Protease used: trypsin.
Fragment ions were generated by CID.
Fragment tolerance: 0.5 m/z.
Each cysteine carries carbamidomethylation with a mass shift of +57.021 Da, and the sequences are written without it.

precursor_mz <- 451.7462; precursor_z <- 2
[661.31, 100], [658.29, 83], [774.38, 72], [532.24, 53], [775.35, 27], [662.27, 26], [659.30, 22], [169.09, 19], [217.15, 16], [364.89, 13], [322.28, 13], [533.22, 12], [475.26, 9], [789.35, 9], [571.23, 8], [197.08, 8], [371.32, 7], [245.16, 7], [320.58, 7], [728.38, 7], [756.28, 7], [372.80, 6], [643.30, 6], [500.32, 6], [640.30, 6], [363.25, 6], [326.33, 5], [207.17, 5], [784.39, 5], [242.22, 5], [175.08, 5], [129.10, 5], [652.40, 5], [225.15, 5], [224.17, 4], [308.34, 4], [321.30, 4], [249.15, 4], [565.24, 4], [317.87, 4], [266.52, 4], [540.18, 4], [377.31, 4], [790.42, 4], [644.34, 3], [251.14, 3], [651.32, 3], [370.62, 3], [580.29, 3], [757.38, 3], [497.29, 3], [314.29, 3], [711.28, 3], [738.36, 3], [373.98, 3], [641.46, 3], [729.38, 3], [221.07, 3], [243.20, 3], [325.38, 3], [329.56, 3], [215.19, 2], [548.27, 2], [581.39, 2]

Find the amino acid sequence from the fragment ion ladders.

Taking the precursor at m/z 451.7462 with its charge of 2+, we get a neutral mass of 901.478 Da.

The y ladder begins at 19.018 (water plus a proton) and is read from the C-terminus:
y1 175.08: +156.06 = R
y3 475.26: +300.18 = a gap, perhaps H + Y, or N + W
y4 532.24: +56.98 = G
y5 661.31: +129.07 = E
y6 774.38: +113.07 = L/I
Subtracting the last y ion from MH+: 128.11 = K/Q

b series read N-terminus first; origin at a proton (1.007):
b2 242.22: +241.21 = a gap, perhaps K/Q + L/I
b3 371.32: +129.10 = E
b5 565.24: +193.92 = a gap, perhaps G + H, or P + P
b6 728.38: +163.14 = Y
Mass difference, last b ion to MH+ minus H2O: 156.09 = R

Given the precursor mass, the b ion at 565.24 and the y ion at 475.26 break bonds that are 137.01 apart: H

Match: KLEGHYR, calculated mass 901.477 Da. These steps cannot tell L from I or K from Q.

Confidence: very strong
Fragment assignments: 175.08 y1 | 475.26 y3 | 532.24 y4 | 661.31 y5 | 774.38 y6 | 242.22 b2 | 371.32 b3 | 565.24 b5 | 728.38 b6 | 364.89 b6²⁺ | 643.30 y5-H2O | 322.28 y5-H2O²⁺ | 224.17 b2-H2O | 225.15 b2-NH3 | 548.27 b5-NH3 | 711.28 b6-NH3 | 533.22 y4 13C | 662.27 y5 13C | 729.38 b6 13C | 775.35 y6 13C